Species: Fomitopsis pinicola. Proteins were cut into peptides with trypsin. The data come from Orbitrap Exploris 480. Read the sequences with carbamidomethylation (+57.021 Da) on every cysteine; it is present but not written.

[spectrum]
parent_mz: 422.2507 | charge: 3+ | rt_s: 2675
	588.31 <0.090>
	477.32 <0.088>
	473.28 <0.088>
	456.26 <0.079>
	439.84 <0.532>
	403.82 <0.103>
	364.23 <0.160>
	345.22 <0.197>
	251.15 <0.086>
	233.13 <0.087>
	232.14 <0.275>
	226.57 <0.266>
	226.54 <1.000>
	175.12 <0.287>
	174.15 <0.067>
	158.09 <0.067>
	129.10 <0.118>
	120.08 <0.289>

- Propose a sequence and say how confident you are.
  LLHIVTDQIGR (confident)

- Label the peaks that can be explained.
  * 158.09 = y(1)-NH3
* 175.12 = y(1)
* 232.14 = y(2)
* 345.22 = y(3)
* 364.23 = b(3)
* 456.26 = y(4)-NH3
* 473.28 = y(4)
* 477.32 = b(4)
* 588.31 = y(5)

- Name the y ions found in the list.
  y1, y2, y3, y4 and y5.

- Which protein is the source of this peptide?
  Rab-GAP TBC domain-containing protein (FOMPIDRAFT_1023536, S8FRZ0, Fomitopsis schrenkii), residues 797 to 807.